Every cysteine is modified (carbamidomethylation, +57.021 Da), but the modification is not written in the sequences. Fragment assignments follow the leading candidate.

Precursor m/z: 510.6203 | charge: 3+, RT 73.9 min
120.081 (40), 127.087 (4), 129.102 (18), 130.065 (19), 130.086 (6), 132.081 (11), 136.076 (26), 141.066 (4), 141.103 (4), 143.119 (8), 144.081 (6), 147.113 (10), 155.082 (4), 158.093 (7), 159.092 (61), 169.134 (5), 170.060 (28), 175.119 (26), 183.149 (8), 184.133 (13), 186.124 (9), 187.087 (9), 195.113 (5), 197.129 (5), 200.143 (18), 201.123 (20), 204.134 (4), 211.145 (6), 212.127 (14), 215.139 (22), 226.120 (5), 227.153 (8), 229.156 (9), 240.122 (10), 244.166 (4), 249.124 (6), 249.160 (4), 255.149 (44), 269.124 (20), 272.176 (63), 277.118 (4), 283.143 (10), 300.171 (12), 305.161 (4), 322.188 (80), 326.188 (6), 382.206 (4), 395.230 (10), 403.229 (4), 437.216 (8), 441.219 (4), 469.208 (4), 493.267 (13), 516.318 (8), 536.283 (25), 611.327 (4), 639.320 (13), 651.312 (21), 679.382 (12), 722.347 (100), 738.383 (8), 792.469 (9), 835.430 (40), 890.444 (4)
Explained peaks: 136.076 (imm Y); 158.093 (y1-17); 175.119 (y1); 403.229 (y3); 516.318 (y4); 611.327 (a6); 639.320 (b6); 679.382 (y5); 738.383 (b7); 792.469 (y6)
Best match: ARDPQAVIYLIDR
How sure: 90%
Chemical formula: C68H112N20O20
Calculated mass: 1528.8362 Da
Error: +1.9 ppm
Explained intensity: 12%
Cleavages seen: 6 of 12
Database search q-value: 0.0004
Precursor neutral mass: 1528.839 Da
Further peaks fit a co-eluting peptide: WLADVDFR (2+, m/z 511.26): 300.171 (b2); 322.188 (y2); 437.216 (y3); 536.283 (y4); 651.312 (y5); 722.347 (y6); 835.430 (y7)

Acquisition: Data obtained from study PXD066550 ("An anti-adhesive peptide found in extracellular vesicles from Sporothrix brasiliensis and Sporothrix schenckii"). Taxon: Sporothrix sp. Digest: trypsin. MS instrument: Orbitrap Exploris 480 | fragmentation: HCD.